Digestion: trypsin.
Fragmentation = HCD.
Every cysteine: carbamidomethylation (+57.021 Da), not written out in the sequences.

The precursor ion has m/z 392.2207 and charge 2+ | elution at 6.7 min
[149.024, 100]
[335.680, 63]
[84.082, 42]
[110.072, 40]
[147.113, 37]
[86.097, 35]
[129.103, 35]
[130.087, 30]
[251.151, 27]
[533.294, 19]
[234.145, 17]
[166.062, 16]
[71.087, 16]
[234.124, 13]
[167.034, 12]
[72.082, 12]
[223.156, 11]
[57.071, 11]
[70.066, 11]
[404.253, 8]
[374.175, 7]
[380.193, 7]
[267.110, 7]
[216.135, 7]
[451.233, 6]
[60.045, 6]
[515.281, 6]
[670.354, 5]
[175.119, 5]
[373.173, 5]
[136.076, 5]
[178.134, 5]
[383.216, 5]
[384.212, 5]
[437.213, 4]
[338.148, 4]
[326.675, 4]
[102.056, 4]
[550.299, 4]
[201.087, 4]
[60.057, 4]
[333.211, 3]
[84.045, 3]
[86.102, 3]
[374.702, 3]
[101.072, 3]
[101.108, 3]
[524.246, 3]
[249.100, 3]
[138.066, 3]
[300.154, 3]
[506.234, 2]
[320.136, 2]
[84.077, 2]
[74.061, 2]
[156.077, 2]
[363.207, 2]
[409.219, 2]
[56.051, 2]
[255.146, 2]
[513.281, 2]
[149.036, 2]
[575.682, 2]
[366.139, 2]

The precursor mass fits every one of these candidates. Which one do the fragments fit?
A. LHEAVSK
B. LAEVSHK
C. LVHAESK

Answer A: LHEAVSK. Count the b and y ions that match: 11 for A, 3 for B and 5 for C.

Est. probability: 0.90
Labelled peaks: imm S (60.045); imm V (72.082); imm E-H2O (84.045); imm K-NH3 (84.082); imm L/I (86.097); imm K (101.108); imm E (102.056); imm H (110.072); y(1)-H2O (129.103); y(1)-NH3 (130.087); y(1) (147.113); int EA (201.087); y(2)-H2O (216.135); a(2) (223.156); y(2) (234.145); int HE-H2O (249.100); b(2) (251.151); int HE (267.110); int EAV (300.154); int HEA-H2O (320.136); y(6)-H2O++ (326.675); y(3) (333.211); y(6)++ (335.680); int HEA (338.148); b(3) (380.193); precursor-H2O++ (383.216); y(4) (404.253); int HEAV (437.213); b(4) (451.233); y(5)-H2O (515.281); y(5) (533.294); b(5) (550.299); y(6) (670.354)